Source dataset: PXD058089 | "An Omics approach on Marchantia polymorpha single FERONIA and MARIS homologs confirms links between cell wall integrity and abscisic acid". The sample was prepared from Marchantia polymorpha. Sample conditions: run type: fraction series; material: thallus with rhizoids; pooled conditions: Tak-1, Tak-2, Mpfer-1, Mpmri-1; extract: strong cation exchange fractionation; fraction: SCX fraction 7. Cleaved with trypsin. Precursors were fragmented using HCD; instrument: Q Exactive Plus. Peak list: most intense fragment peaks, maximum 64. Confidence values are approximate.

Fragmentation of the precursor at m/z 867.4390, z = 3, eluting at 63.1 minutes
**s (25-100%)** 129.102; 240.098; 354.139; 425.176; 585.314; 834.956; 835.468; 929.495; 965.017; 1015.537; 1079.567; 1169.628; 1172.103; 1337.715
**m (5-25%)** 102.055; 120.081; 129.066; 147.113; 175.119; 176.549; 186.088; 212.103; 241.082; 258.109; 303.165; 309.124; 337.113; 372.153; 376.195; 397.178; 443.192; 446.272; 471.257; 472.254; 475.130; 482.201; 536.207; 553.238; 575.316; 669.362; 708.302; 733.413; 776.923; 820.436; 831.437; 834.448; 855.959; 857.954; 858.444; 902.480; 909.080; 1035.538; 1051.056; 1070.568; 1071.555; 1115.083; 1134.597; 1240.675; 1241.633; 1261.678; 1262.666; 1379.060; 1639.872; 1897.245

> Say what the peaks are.
1337.715 = y13; 1079.567 = y22²⁺; 354.139 = b3-H2O; 1015.537 = y9; 929.495 = y18²⁺; 240.098 = b2-H2O; 1169.628 = y11; 585.314 = y11²⁺; 965.017 = y19²⁺; 1172.103 = y24²⁺; 425.176 = b4-H2O; 1115.083 = y23²⁺; 258.109 = b2; 482.201 = b5-H2O; 855.959 = y17²⁺; 129.066 = internal AG; 175.119 = y1; 1051.056 = y21²⁺; 733.413 = y14²⁺; 820.436 = y16²⁺; 831.437 = y7; 372.153 = b3; 669.362 = y13²⁺; 102.055 = a1; 446.272 = y4; 1070.568 = y22-H2O²⁺; 776.923 = y15²⁺; 241.082 = b2-NH3; 1639.872 = y16; 303.165 = internal SSK; 902.480 = y8; 1240.675 = y12; 443.192 = b4; 186.088 = internal NA; 120.081 = immonium F; 575.316 = y5; 553.238 = b6-H2O

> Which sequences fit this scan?
EQNAGATAFASSKPAPGLAQQEGTLR (0.99)

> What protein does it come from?
Uncharacterized protein (AXG93_4905s1130, A0A176VJ22), residues 301 to 326; the same sequence is also encoded elsewhere (other genes: 1).

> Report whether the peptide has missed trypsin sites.
None.

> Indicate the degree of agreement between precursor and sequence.
Theory gives m/z 867.4403; the error is then -1.5 ppm.